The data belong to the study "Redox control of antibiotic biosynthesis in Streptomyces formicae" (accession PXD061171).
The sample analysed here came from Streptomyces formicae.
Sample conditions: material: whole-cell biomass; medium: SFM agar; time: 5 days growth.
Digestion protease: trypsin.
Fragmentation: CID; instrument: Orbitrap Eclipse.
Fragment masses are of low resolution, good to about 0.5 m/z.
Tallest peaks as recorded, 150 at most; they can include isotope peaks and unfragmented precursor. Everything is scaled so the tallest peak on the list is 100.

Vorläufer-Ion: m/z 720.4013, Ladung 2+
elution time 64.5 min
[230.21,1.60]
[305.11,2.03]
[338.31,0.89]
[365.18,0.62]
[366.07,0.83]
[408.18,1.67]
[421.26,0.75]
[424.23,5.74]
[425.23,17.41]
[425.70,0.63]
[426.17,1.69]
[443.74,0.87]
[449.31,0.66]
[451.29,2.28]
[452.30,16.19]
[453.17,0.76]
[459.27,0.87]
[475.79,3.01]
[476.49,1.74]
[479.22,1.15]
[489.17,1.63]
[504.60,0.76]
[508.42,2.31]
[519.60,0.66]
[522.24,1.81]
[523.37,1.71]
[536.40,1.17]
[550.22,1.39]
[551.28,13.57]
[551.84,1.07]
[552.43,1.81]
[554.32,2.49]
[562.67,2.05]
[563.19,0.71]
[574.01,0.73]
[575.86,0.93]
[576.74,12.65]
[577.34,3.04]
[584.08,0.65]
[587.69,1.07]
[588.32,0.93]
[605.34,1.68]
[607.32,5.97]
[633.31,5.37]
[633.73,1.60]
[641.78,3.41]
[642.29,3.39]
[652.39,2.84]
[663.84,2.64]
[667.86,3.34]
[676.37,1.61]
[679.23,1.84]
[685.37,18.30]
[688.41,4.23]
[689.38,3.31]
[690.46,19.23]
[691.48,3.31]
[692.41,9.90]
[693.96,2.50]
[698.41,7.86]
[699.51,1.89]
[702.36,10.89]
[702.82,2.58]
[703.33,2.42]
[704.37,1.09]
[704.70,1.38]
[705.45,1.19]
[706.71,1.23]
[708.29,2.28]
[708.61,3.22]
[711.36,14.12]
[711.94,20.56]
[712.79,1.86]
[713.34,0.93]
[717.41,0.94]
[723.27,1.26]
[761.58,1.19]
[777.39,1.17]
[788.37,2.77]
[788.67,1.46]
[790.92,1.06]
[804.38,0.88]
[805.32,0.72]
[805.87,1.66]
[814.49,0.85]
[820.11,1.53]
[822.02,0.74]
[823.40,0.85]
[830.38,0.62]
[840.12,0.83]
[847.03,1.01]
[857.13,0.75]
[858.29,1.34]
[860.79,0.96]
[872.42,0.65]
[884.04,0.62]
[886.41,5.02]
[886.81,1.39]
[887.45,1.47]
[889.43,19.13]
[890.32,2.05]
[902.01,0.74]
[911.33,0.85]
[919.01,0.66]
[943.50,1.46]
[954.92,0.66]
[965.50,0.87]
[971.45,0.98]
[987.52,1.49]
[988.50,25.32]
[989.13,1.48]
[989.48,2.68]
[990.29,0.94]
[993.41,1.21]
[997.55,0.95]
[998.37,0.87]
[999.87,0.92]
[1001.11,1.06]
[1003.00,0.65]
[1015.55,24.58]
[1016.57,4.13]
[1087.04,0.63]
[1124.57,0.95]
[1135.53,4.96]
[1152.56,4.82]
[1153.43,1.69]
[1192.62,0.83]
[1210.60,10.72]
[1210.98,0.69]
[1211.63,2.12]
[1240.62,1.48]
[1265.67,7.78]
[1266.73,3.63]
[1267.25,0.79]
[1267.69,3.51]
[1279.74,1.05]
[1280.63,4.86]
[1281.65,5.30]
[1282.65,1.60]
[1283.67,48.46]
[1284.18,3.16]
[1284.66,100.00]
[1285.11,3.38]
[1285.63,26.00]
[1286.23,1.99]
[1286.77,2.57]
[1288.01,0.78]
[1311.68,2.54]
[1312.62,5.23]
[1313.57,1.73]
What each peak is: y3 +HIR at 425.23 | y4 +E at 554.32 | y6 +AY at 788.37 | y7 +T at 889.43 | y8 +V at 988.50 | b1 +[TMTpro]-F at 452.30 | b2 +V at 551.28 | b3 +T at 652.39 | b5 +AY at 886.41 | b6 +E at 1015.55 | b7 +H at 1152.56 | b7^2+ at 576.74 | b8 +I at 1265.67 | a1 at 424.23 | p-H2O^2+ at 711.36 | b1 isotope at 453.17 | y7 isotope at 890.32 | b6 isotope at 1016.57 | b7 isotope at 1153.43 | b8 isotope at 1266.73
Best hit: [TMTpro]-FVTAYEHIR
Conf.: near certain
Modified residues: a TMTpro tag on the N-terminus
Explained intensity: 28%
Protein: Monooxygenase (KY5_6671c, A0A291QIZ0)
Position in protein: 24-32
Species: Streptomyces formicae
Order not fixed by the main ion series: A4-Y5